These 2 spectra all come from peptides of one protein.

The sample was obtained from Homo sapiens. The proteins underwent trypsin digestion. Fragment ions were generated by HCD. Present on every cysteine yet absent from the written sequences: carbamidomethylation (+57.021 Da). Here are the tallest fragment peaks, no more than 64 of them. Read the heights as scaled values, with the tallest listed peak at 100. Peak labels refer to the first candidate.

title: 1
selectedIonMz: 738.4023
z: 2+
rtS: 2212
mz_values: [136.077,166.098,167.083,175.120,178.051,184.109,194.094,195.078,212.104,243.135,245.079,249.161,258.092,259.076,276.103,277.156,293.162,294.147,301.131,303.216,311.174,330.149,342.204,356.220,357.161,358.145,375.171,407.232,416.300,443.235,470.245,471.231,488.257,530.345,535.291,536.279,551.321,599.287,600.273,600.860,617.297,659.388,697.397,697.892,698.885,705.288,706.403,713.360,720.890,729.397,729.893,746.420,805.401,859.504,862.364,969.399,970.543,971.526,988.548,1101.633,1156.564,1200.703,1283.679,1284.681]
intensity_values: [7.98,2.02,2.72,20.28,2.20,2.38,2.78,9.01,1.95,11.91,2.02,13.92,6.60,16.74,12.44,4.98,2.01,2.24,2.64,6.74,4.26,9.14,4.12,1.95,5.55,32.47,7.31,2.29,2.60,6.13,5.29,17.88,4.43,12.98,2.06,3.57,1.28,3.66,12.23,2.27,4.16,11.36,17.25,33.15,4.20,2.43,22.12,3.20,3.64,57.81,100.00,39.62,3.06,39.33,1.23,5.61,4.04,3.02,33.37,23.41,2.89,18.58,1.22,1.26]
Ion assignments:
y1 175.120
y2 303.216
y3 416.300
y4 530.345
y5 659.388
y6 746.420
y7 859.504
y8 988.548
y9 1101.633
y9^2+ 551.321
y10 1200.703
y10^2+ 600.860
b2 276.103
b3 375.171
b4 488.257
b5 617.297
y8-18 970.543
y8-17 971.526
b2-64 212.104
b2-18 258.092
b2-17 259.076
b3-64 311.174
b3-18 357.161
b3-17 358.145
b4-18 470.245
b4-17 471.231
b5-18 599.287
b5-17 600.273
b6-17 713.360
b10-17 1156.564
b11-18 1283.679
precursor-64^2+ 706.403
precursor-18^2+ 729.397
precursor-17^2+ 729.893
int. LE 243.135
int. VLE 342.204
int. LEL 356.220
b11-18 13C 1284.681
Match: QM(+15.99)VLELSENLKR
Confidence: near certain

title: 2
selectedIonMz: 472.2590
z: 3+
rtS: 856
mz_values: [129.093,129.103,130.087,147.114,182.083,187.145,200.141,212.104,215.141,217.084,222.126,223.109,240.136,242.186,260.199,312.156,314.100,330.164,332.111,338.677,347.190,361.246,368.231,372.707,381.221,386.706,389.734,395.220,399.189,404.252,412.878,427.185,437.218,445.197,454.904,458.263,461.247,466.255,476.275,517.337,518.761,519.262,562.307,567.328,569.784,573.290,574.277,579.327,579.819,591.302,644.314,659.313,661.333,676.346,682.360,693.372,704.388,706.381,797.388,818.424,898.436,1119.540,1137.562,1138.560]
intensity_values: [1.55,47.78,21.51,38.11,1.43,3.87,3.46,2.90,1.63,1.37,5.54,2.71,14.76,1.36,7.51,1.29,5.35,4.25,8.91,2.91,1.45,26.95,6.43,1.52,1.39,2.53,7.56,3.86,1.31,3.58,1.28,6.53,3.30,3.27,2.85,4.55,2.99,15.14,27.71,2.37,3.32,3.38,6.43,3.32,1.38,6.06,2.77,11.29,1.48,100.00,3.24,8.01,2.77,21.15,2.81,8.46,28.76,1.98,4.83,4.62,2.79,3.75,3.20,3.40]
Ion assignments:
y1 147.114
y2 260.199
y3 361.246
y4 476.275
y5 591.302
y6 704.388
y7 818.424
y1-18 129.103
y1-17 130.087
y2-18 242.186
y4-18 458.263
y5-18 573.290
y5-17 574.277
b2-18 240.136
b3-18 368.231
b5-18 579.327
b6-18 693.372
b6-18^2+ 347.190
b8-18^2+ 461.247
b9-18^2+ 518.761
b10-18 1137.562
precursor-18^3+ 466.255
int. TI-28 187.145
int. PN 212.104
int. TI 215.141
int. DT 217.084
int. N(+0.98)DT-18 314.100
int. N(+0.98)DT 332.111
int. LN(+0.98)DT 445.197
b9-18^2+ 13C 519.262
b10-18 13C 1138.560
Match: EKKPNNLN(+0.98)DTIK
Confidence: near certain

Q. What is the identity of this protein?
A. CMP-N-acetylneuraminate-beta-galactosamide-alpha-2,3-sialyltransferase 1 (ST3GAL1, Q11201).

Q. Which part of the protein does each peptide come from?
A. QMVLELSENLKR (41-52), EKKPNNLNDTIK (107-118).

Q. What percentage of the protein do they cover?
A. In residues: 24 of 340, or 7%.